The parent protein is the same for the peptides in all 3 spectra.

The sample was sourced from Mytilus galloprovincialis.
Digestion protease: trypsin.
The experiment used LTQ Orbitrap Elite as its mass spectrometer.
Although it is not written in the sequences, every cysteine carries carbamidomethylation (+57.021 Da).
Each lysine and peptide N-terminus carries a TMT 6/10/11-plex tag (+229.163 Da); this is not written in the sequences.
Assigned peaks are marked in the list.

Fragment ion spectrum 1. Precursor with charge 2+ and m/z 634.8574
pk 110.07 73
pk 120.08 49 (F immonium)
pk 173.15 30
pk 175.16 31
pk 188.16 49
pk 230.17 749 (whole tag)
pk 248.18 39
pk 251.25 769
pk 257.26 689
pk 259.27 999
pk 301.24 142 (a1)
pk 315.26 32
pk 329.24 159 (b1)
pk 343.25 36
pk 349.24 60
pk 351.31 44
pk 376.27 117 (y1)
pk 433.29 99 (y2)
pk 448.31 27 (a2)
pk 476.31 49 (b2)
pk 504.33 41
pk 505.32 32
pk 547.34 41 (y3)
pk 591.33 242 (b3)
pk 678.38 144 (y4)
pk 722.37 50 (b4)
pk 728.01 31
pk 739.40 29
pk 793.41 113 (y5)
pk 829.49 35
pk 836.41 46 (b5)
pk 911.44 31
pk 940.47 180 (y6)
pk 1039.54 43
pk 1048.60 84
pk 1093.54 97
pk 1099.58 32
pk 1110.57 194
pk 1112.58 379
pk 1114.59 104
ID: VFDMNGK [99%]

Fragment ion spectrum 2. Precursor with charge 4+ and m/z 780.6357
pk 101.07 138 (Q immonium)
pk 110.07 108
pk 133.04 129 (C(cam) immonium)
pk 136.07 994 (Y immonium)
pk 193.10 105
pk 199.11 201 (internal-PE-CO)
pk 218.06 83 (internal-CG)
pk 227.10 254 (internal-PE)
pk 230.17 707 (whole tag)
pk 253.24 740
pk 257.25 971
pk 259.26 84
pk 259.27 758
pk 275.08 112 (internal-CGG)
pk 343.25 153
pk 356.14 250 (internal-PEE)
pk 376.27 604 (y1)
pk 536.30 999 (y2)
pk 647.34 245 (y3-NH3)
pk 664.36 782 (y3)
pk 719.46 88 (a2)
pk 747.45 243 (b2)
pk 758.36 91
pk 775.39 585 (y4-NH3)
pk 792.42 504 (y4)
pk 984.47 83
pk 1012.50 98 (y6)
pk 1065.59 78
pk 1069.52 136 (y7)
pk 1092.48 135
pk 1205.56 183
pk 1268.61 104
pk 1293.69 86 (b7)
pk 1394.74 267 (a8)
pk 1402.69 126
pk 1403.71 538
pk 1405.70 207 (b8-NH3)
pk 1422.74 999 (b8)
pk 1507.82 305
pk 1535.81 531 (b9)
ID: CKPGYTQELPEECGGYQQCK [99%]

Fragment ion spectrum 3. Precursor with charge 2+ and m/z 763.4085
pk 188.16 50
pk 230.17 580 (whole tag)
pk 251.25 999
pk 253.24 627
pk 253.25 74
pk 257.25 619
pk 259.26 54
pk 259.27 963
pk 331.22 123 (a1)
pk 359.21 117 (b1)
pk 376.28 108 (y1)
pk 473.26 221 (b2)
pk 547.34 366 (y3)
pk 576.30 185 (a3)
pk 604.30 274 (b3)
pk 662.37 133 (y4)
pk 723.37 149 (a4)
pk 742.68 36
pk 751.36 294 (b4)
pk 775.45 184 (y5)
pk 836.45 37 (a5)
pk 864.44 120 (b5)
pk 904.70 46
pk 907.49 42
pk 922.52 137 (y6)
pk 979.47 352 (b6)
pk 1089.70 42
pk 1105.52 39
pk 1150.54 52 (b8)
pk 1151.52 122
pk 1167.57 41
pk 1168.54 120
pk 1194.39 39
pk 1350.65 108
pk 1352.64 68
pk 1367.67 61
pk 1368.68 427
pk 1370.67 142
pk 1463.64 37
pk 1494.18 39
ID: ENMFLDGNK [99%]

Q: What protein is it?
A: Fibrillin 1 (MGAL_10B036187, A0A8B6GUZ8).

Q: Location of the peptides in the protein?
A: CKPGYTQELPEECGGYQQCK (429-448), VFDMNGK (711-717), ENMFLDGNK (825-833).

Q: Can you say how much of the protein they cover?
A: Covered: 36 of 1369 residues = 3%.